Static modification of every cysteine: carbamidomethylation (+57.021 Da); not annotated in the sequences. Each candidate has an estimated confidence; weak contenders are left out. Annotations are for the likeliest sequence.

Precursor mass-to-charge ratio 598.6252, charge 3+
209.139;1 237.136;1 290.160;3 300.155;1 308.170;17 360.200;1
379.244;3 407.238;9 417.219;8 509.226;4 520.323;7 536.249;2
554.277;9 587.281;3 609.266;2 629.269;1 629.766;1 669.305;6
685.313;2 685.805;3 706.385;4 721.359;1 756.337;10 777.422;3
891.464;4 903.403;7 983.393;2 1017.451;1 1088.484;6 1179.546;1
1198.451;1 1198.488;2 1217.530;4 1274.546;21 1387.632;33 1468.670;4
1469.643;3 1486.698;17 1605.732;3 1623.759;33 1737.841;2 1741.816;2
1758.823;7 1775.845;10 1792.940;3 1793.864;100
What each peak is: 1793.86 -> prec | 1387.63 -> y13 | 1623.76 -> y15 | 1274.55 -> y12 | 308.17 -> b3 | 1486.70 -> y14 | 756.34 -> y7 | 554.28 -> y5 | 407.24 -> b4 | 417.22 -> y4 | 520.32 -> b5 | 903.40 -> y8 | 669.31 -> y6 | 1088.48 -> y10 | 891.46 -> b9 | 706.39 -> b7 | 509.23 -> y9^2+ | 1217.53 -> y11 | 290.16 -> b3-H2O | 685.81 -> y13-NH3^2+ | 1605.73 -> y15-H2O | 777.42 -> b8 | 379.24 -> a4 | 609.27 -> y11^2+ | 685.31 -> y13-H2O^2+ | 629.77 -> y12-NH3^2+ isotope | 360.20 -> y3 | 1017.45 -> y9 | 629.27 -> y12-NH3^2+ | 300.16 -> int(LGE)
Top candidate: GLHVLGEANFSDHGANR
Match confidence: 99%
Monoisotopic mass: 1792.8605 Da
Cleavages seen: 13 of 16
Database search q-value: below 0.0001
From protein: succinate dehydrogenase (Amuc_0985, B2UQS9)
Residues: 434-450
Neutral mass: 1792.854 Da

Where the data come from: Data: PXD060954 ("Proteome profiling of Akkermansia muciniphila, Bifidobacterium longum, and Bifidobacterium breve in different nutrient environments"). Sampled organism(s): Akkermansia muciniphila ATCC BAA-835. Experimental condition: strain: ATCC BAA-835; treatment: monoculture; medium: BHI base medium; material: cell pellet; time: 24 h. For digestion, trypsin was used. MS/MS acquired on timsTOF Pro.